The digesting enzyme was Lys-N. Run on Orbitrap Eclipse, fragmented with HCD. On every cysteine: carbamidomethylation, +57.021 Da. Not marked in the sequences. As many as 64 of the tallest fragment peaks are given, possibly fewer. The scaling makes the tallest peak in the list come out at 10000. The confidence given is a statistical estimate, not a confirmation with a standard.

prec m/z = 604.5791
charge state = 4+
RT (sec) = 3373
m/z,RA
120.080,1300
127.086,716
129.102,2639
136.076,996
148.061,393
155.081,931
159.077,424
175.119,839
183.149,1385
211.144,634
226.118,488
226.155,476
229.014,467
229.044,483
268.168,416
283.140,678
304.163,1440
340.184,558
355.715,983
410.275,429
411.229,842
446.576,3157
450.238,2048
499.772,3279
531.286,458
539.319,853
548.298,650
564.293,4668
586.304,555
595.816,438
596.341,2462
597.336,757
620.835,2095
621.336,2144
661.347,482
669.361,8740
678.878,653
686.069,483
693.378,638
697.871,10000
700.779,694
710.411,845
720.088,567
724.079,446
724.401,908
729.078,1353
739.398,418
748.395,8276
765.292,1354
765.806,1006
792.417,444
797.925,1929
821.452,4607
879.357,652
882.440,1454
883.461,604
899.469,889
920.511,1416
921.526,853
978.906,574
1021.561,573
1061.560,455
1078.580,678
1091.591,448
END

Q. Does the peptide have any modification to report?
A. Modifications to report: none.

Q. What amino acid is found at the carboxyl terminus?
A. Arginine, R.

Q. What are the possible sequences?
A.
1. KPLAEGPQVTGPIEVPAARAEER | 0.99

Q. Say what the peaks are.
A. {"175.119": "y_1", "304.163": "y_2", "899.469": "y_8", "450.238": "y_8²⁺", "499.772": "y_9²⁺", "564.293": "y_10²⁺", "620.835": "y_11²⁺", "669.361": "y_12²⁺", "446.576": "y_12³⁺", "697.871": "y_13²⁺", "748.395": "y_14²⁺", "797.925": "y_15²⁺", "226.155": "b_2", "410.275": "b_4", "539.319": "b_5", "596.341": "b_6", "821.452": "b_8", "411.229": "b_8²⁺", "920.511": "b_9", "1021.561": "b_10", "1078.580": "b_11", "882.440": "y_8-NH3", "739.398": "y_14-H2O²⁺", "1061.560": "b_11-NH3", "531.286": "b_11-NH3²⁺", "127.086": "GP-CO internal", "155.081": "GP internal", "159.077": "TG internal", "183.149": "PL-CO internal", "211.144": "PL internal", "226.118": "PQ internal", "283.140": "GPQ internal", "340.184": "PIE internal", "621.336": "y_11²⁺+i"}

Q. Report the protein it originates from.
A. Cysteine-rich protein 2 (CRIP2, P52943), residues 79 to 101.

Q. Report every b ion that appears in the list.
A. b2, b4, b5, b6, b8, b9, b10 and b11.